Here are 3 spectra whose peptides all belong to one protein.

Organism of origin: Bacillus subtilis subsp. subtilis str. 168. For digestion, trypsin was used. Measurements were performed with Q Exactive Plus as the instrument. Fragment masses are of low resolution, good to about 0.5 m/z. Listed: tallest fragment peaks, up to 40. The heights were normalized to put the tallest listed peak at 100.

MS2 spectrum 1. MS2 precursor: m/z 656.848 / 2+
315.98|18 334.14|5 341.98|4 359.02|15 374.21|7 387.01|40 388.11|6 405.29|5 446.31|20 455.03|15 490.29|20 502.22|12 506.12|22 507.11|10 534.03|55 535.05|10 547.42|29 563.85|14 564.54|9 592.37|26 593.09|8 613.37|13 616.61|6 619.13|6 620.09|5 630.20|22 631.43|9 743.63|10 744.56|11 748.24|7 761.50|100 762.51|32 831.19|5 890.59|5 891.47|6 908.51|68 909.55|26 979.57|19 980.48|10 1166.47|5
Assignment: EGFAFITTGNKK
Confidence: near certain
Ions assigned:
- b3, 334.14
- b4, 405.29
- y4, 446.31
- y8(2+), 455.03
- y9(2+), 490.29
- y5, 547.42
- y10(2+), 563.85
- y11(2+), 592.37
- y7-NH3, 744.56
- y7, 761.50
- y7 iso1, 762.51
- y8-H2O, 890.59
- y8-NH3, 891.47
- y8, 908.51
- y8 iso1, 909.55
- y9, 979.57
- y9 iso1, 980.48

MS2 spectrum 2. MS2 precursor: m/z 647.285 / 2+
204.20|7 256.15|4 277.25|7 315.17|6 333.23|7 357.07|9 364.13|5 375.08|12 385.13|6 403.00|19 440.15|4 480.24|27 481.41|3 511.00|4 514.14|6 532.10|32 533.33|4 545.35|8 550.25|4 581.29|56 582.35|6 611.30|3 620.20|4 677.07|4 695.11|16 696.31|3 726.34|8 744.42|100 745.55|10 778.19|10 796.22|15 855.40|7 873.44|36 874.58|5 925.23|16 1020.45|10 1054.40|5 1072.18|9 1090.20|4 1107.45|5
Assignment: EGSFEYTFEGK
Confidence: near certain
Ions assigned:
- y2, 204.20
- b3-H2O, 256.15
- y3-H2O, 315.17
- y3, 333.23
- y4, 480.24
- y4 iso1, 481.41
- y8(2+), 511.00
- y9-H2O(2+), 545.35
- b5, 550.25
- y5, 581.29
- y5 iso1, 582.35
- y6-H2O, 726.34
- y6, 744.42
- y6 iso1, 745.55
- b7-H2O, 796.22
- y7-H2O, 855.40
- y7, 873.44
- y7 iso1, 874.58
- y8, 1020.45
- y9, 1107.45

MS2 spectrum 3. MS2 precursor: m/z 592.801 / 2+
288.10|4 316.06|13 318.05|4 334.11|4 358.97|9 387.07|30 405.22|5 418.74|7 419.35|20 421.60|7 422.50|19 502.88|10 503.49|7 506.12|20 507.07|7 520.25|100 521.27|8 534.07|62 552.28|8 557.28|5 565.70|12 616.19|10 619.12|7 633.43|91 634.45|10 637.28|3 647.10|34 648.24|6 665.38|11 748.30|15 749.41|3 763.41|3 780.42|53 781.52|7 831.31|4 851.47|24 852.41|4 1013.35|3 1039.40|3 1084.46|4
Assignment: EGFAFITTGNK
Confidence: near certain
Ions assigned:
- b3-H2O, 316.06
- y3, 318.05
- b3, 334.11
- b4-H2O, 387.07
- b4, 405.22
- y4, 419.35
- y5, 520.25
- y5 iso1, 521.27
- b5, 552.28
- y6, 633.43
- y6 iso1, 634.45
- a6, 637.28
- b6, 665.38
- b7-H2O, 748.30
- y7-NH3, 763.41
- y7, 780.42
- y7 iso1, 781.52
- y8, 851.47
- y8 iso1, 852.41

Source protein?
Methyl-accepting chemotaxis protein TlpB (tlpB, P39217).

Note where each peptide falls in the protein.
EGFAFITTGNK (200-210), EGFAFITTGNKK (200-211), EGSFEYTFEGK (237-247).

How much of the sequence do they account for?
covered=23; length=662 residues; coverage=3%